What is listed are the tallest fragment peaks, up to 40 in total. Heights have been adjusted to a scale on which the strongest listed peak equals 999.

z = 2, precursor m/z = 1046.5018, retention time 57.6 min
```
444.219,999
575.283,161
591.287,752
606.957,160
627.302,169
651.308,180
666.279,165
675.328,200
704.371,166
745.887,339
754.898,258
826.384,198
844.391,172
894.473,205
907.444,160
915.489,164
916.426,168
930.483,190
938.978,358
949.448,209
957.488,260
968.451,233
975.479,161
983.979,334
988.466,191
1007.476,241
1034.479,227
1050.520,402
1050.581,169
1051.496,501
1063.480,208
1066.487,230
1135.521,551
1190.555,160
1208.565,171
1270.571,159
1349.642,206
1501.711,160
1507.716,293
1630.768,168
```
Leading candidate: VIDQESATLADMNIFPGDR
Confidence: 90%
Alternatives: none found
PTMs: none; Formula: C89H142N24O32S; Monoisotopic mass: 2090.9943 Da; Bond coverage: 8 of 18; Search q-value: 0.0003
Peak assignments:
- y4, 444.219
- y5, 591.287
- y6, 704.371
- y8, 949.448
- y10, 1135.521
- y12, 1349.642
- y12 2+, 675.328
- y14, 1507.716
- b8, 844.391
- b9, 957.488
- b14, 1501.711
- y18-NH3 2+, 988.466
- b8-H2O, 826.384
- b15-H2O, 1630.768

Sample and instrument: The sample originates from Arabidopsis thaliana. The sample: extract: IgG bead affinity purification, in-gel tryptic digest. The protease here was trypsin. Analysis was carried out on maXis.